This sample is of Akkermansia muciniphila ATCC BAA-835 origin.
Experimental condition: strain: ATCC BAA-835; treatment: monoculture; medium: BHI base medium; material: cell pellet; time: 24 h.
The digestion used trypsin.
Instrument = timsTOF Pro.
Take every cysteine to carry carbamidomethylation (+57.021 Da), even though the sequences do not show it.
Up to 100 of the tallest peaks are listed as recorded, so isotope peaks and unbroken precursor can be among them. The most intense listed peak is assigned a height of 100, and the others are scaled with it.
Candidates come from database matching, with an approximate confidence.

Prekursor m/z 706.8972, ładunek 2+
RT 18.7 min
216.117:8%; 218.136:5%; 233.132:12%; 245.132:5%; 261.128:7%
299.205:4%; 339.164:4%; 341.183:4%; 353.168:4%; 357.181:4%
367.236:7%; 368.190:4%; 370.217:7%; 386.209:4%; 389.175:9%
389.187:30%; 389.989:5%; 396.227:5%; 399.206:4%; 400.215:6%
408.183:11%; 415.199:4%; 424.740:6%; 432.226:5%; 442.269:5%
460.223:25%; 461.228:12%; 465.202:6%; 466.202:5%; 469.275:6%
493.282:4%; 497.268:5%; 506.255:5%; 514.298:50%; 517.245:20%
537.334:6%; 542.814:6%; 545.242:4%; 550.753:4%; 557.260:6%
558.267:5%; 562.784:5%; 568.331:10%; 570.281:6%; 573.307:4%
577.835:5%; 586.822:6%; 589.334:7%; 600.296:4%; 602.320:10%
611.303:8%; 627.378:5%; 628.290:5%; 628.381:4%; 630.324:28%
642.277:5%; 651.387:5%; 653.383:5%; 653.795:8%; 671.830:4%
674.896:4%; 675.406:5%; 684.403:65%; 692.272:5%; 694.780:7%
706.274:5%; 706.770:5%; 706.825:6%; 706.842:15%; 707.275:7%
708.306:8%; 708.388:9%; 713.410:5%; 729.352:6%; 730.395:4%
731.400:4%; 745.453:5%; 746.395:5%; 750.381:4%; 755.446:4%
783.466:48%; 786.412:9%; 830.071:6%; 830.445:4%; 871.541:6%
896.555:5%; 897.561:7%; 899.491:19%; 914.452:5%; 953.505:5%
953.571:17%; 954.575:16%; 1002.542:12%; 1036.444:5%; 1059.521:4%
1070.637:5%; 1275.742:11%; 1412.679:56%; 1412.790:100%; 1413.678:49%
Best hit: M[Oxidation]LQAGIVGLPNVGK, confident, 99%
Modifications: oxidation on M1; Theoretical neutral mass: 1411.7857 Da; Precursor error: -4.2 ppm; Cleavages seen: 8 of 13; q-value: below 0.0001; Species: Akkermansia muciniphila; Order not fixed by the main ion series: M1-L2, P10-K14
Interpreted peaks: 233.132 a2, 261.128 b2, 367.236 int VGLP, 368.190 int PNVG, 389.187 b3, 400.215 y4-NH3, 432.226 a4, 460.223 b4, 461.228 b4 iso1, 497.268 y5-NH3, 514.298 y5, 517.245 b5, 568.331 y12-NH3++, 627.378 y6, 630.324 b6, 674.896 precursor-CH4SO++, 684.403 y7, 783.466 y8, 786.412 b8, 896.555 y9, 899.491 b9, 953.571 y10, 954.575 y10 iso1, 1412.790 precursor